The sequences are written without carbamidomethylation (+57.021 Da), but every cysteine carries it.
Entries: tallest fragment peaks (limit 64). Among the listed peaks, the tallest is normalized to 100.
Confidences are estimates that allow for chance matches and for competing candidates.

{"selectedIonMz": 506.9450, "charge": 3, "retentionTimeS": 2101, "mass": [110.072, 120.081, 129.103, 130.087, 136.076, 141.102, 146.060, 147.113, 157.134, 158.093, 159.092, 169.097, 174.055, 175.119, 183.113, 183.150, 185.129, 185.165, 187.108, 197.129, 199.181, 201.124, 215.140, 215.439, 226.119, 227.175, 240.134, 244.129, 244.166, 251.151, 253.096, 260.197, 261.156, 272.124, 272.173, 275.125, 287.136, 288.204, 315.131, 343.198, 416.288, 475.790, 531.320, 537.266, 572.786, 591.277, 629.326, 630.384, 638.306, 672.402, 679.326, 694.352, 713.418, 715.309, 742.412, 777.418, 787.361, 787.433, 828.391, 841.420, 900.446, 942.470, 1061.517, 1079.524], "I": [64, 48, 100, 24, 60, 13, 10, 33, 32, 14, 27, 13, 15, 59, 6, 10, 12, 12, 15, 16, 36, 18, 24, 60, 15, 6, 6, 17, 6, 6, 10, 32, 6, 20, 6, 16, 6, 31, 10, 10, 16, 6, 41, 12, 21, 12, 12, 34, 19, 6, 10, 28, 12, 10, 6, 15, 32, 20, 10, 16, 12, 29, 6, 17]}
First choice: VDKQSALM[Oxidation]VN[Deamidated]GVLK [very high]
PTMs: oxidation on M8 and deamidation on N10 | Molecular formula: C65H115N17O22S | Calculated mass: 1517.8123 Da | Matched intensity: 26% | Residues the ladder does not order: V1-K3, Q4-A6, G11-V12
Peak identities: 147.113 -> y1, 260.197 -> y2, 416.288 -> y4, 531.320 -> y5, 630.384 -> y6, 777.418 -> y7, 343.198 -> b3, 629.326 -> b6, 742.412 -> b7, 129.103 -> y1-18, 130.087 -> y1-17, 713.418 -> y7-64, 187.108 -> a2

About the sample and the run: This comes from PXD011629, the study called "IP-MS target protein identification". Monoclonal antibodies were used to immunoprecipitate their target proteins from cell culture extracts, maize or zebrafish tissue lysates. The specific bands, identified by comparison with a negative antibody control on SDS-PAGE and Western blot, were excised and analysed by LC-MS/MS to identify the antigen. The sample: material: SDS-PAGE gel band of immunoprecipitate; treatment: immunoprecipitation with monoclonal antibody; extract: antibody pull-down, in-gel digest. Proteolysis was carried out with trypsin. Fragmentation by HCD.